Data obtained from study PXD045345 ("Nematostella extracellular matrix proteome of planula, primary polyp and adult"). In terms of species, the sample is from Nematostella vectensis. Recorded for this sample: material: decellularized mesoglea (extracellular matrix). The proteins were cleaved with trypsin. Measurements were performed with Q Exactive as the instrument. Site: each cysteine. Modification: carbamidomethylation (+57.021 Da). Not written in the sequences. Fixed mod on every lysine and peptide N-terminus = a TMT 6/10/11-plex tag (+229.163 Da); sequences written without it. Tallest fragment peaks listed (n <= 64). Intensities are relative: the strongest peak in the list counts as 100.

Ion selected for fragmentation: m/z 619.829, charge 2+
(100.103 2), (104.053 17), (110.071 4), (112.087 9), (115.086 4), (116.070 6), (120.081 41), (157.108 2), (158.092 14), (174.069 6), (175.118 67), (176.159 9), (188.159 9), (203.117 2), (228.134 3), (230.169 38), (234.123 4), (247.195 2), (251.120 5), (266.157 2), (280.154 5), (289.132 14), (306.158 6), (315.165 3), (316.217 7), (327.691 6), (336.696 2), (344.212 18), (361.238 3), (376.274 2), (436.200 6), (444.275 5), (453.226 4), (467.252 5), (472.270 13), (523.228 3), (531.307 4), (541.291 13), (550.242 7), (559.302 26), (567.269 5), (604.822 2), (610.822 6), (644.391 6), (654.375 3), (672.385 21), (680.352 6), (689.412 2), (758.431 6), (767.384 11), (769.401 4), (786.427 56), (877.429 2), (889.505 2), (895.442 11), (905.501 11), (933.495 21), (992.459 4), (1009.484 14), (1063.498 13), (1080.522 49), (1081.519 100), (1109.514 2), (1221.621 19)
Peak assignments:
175.118  y1+ +R
306.158  y2+ +M
453.226  y3+ +F
567.269  y4+ +N
680.352  y5+ +L
767.384  y6+ +S
895.442  y7+ +Q
344.212  b1+ +N
472.270  b2+ +Q
559.302  b3+ +S
672.385  b4+ +L
786.427  b5+ +N
933.495  b6+ +F
157.108  y1-H2O+
158.092  y1-NH3+
289.132  y2-NH3+
436.200  y3-NH3+
550.242  y4-NH3+
877.429  y7-H2O+
541.291  b3-H2O+
654.375  b4-H2O+
769.401  b5-NH3+
316.217  a1+
444.275  a2+
531.307  a3+
644.391  a4+
758.431  a5+
905.501  a6+
610.822  prec-H2O++
228.134  internal LN
315.165  internal SLN
104.053  imm. M
112.087  imm. R-NH3
120.081  imm. F
230.169  cleaved tag
Proposed peptides:
- NQSLNFMR [almost certain]
PTMs: only the fixed ones
Bonds covered: 7 of 7
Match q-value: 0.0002
Observed mass: 1237.643 Da
Order taken from the database: none